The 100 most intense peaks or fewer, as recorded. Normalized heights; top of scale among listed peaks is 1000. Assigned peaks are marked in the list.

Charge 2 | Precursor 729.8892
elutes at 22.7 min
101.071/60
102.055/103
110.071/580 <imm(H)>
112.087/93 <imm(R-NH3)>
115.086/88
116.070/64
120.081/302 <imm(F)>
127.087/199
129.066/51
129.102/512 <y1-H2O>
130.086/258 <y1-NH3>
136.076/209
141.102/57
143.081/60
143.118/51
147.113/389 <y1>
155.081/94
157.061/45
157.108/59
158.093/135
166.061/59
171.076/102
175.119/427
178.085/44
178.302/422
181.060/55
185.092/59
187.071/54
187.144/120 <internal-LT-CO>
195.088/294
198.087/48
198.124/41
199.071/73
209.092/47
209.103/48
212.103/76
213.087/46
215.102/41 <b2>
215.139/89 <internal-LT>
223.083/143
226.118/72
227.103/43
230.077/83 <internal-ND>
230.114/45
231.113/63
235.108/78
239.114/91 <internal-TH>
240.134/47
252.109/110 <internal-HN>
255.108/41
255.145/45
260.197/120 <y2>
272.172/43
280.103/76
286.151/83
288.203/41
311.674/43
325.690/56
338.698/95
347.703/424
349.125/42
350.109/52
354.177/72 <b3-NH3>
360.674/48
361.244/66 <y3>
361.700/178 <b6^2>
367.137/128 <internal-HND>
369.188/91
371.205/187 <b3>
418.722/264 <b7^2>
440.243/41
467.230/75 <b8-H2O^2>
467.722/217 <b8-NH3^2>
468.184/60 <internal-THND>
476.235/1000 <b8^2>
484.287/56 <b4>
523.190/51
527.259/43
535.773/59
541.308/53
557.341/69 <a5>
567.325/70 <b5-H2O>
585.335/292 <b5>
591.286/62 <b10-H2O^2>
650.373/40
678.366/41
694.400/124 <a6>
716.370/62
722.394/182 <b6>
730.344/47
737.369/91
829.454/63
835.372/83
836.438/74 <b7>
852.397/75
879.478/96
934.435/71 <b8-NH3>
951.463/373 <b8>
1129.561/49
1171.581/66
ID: VDRLTHNDFTLK
Probability: 99%
Chemical formula: C64H103N19O20; Calculated mass: 1457.7627 Da; Cleavages seen: 10 of 11; Protein's organism: Scylla paramamosain; Precursor neutral mass: 1457.764 Da

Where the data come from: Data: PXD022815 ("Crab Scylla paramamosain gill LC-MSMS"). Sample: Scylla paramamosain. The proteins were cleaved with trypsin. Which instrument and fragmentation? Orbitrap Fusion Lumos and HCD.